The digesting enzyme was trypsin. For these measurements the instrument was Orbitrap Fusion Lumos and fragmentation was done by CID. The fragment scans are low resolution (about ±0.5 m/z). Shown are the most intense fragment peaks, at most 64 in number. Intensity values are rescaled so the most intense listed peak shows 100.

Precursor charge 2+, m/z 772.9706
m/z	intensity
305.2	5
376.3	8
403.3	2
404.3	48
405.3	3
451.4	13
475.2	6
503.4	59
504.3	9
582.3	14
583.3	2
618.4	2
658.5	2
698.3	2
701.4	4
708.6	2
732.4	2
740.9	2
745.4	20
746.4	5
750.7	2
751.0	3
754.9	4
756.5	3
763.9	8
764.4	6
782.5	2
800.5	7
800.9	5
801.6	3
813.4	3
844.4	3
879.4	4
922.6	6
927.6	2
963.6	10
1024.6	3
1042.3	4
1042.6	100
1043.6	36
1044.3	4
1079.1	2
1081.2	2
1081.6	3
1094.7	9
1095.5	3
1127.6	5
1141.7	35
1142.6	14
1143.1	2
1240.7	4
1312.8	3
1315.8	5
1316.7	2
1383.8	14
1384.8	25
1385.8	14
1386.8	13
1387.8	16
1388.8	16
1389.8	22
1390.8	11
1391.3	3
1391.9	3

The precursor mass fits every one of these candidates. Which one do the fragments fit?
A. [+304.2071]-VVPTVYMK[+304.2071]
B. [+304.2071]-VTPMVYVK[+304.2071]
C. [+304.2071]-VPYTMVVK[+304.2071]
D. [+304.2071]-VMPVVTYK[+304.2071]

Answer: A

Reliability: almost certain
Assignments:
* 451.4 = y1
* 582.3 = y2
* 745.4 = y3
* 844.4 = y4
* 1042.6 = y6
* 1141.7 = y7
* 404.3 = b1
* 503.4 = b2
* 701.4 = b4
* 800.5 = b5
* 963.6 = b6
* 1094.7 = b7
* 927.6 = y5-18
* 1024.6 = y6-18
* 782.5 = b5-18
* 376.3 = a1
* 763.9 = prec-18^2+
* 405.3 = b1 isotope
* 504.3 = b2 isotope
* 583.3 = y2 isotope
* 746.4 = y3 isotope
* 1043.6 = y6 isotope
* 1095.5 = b7 isotope
* 1142.6 = y7 isotope